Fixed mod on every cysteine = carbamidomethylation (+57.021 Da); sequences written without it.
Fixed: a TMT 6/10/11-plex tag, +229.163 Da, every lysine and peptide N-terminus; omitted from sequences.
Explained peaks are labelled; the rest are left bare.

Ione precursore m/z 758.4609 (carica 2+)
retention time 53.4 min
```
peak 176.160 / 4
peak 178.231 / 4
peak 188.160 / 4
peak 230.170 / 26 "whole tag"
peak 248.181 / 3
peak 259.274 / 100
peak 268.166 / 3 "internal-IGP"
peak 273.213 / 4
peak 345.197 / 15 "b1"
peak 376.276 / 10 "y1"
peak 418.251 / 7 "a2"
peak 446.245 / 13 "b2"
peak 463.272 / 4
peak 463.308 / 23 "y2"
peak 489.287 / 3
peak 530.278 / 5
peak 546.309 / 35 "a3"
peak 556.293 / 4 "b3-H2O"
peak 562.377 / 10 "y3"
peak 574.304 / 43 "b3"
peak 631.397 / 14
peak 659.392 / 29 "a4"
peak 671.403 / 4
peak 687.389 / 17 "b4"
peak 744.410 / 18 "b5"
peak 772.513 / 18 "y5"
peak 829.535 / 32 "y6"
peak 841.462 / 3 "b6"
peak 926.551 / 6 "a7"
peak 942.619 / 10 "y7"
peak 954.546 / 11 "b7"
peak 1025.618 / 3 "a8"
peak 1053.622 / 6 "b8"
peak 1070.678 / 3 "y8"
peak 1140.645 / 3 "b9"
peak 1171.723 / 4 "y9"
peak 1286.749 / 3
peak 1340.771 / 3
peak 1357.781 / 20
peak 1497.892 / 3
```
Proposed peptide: DTQIGPLVSK (confidence 99%)
Protein match: Putative aldehyde dehydrogenase DhaS (dhaS, O34660); Position in protein: 336-345; Protein's organism: Bacillus subtilis; Precursor neutral mass: 1514.907 Da; Residues whose order the peaks leave open: none

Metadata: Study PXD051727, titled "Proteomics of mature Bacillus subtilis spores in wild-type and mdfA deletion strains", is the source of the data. The sample comes from Bacillus subtilis PY79. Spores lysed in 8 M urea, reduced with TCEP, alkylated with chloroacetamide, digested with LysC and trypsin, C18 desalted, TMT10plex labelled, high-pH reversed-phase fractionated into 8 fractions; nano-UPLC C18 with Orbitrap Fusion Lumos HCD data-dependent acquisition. Conditions of this sample: strain: PY79; material: mature spores; extract: high pH reversed-phase peptide fraction; fraction: 5. The protein sample was treated with trypsin for digestion.